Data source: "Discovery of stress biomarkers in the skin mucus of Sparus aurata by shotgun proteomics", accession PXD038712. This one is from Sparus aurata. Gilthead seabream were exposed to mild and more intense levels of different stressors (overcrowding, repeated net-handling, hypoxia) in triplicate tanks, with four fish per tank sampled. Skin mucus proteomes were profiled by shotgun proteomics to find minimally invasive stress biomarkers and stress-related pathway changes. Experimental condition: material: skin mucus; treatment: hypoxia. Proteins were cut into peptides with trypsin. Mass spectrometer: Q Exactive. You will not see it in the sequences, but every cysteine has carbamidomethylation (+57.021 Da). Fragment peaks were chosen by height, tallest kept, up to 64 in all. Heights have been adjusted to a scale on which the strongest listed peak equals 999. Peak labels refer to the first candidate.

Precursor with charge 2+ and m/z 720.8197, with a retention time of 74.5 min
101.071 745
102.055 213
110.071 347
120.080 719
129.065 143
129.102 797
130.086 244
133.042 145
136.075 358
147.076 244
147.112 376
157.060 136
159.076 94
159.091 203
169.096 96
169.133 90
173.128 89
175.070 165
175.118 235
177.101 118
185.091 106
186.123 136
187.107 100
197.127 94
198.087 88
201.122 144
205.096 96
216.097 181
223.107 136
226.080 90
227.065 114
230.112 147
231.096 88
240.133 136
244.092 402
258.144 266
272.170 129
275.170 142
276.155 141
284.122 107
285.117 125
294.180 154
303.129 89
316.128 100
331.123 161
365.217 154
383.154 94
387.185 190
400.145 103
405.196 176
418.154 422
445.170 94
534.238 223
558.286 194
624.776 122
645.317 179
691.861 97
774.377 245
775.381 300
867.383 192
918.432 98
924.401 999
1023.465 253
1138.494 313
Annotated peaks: 924.401: y7 | 129.102: y1-H2O | 101.071: immonium Q | 120.080: immonium F | 418.154: b4 | 244.092: int. QD | 147.112: y1 | 1138.494: y9 | 258.144: y2-H2O | 1023.465: y8 | 130.086: y1-NH3 | 147.076: a2 | 534.238: y4 | 102.055: immonium E | 159.091: immonium W | 867.383: y6 | 387.185: y3-H2O | 216.097: int. SQ | 405.196: y3 | 175.070: b2 | 331.123: int. SQD | 276.155: y2 | 157.060: b2-H2O | 285.117: b3-H2O | 624.776: y10-H2O++ | 177.101: int. GF-CO | 400.145: b4-H2O | 316.128: int. WE | 205.096: int. GF | 445.170: int. WEE | 303.129: b3 | 198.087: int. SQ-H2O
Interpretation: SSQDVGFWEEEK, 0.99
Modified residues: none | Chemical formula: C63H89N15O24 | Calculated mass: 1439.6205 Da | Cleavages seen: 9 of 11 | Protein match: LIM domain and actin-binding protein 1-like (LOC115584052, A0A671YEX2) | Protein's organism: Sparus aurata | Order not fixed by the main ion series: F7-W8